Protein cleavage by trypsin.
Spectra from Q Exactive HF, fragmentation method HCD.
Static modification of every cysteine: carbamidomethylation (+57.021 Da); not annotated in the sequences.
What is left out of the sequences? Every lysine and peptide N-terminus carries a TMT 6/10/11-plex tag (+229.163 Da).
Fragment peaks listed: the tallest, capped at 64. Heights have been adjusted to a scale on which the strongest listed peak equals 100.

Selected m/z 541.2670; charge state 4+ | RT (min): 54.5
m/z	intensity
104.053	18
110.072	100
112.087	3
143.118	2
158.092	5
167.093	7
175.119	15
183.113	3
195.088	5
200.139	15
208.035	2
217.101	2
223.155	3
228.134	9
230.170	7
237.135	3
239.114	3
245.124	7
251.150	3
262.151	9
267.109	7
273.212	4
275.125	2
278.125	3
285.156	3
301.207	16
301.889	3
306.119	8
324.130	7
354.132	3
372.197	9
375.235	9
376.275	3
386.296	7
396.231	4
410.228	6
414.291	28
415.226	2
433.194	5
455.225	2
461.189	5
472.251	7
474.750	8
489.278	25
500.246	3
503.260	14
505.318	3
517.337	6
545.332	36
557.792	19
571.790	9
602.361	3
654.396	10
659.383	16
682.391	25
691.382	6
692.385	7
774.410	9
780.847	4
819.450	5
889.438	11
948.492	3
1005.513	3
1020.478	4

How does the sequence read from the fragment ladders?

At charge 4+, a precursor m/z of 541.2670 gives a neutral mass of 2161.039 Da.

The y series goes from the C-terminus, and its starting value is water plus a proton (19.018):
y1 175.119: +156.101 = R
y2 262.151: +87.032 = S
y3 375.235: +113.084 = L/I
y4 489.278: +114.043 = N
y5 602.361: +113.083 = L/I
y6 659.383: +57.022 = G
y7 774.410: +115.027 = D
y8 889.438: +115.028 = D
y9 1020.478: +131.040 = M
Interval from the last y ion to the full peptide (MH+): 1141.57 = an unresolved gap

b series from the N-terminal end, starting value H+ (1.007):
b1 301.207: +300.200 = A with the terminal +229.16
b2 414.291: +113.084 = L/I
b3 545.332: +131.041 = M
b4 682.391: +137.059 = H
b5 819.450: +137.059 = H
b6 948.492: +129.042 = E
b7 1005.513: +57.021 = G

The complement of y 1020.478 lies 137.06 from b 1005.513: H

The peptide in the match is AIMHHEGHMDDGLNLSR, at 2161.036 Da by calculation. The mass differences alone cannot distinguish L from I.

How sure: confident, 99%
Interpreted peaks: 104.053 imm(M); 110.072 imm(H); 112.087 imm(R-NH3); 158.092 y1-NH3; 167.093 internal GH-CO; 175.119 y1; 195.088 internal GH; 200.139 internal LN-CO; 228.134 internal LN; 230.170 tag ion; 239.114 internal HE-CO; 245.124 y2-NH3; 262.151 y2; 267.109 internal HE; 273.212 a1; 275.125 internal HH; 285.156 internal GLN; 301.207 b1; 306.119 internal HEG-H2O; 324.130 internal HEG; 375.235 y3; 386.296 a2; 410.228 b5(2+); 414.291 b2; 461.189 internal HHEG; 472.251 y4-NH3; 474.750 b6(2+); 489.278 y4; 503.260 b7(2+); 517.337 a3; 545.332 b3; 571.790 b8(2+); 602.361 y5; 654.396 a4; 659.383 y6; 682.391 b4; 774.410 y7; 780.847 b12(2+); 819.450 b5; 889.438 y8; 948.492 b6; 1005.513 b7; 1020.478 y9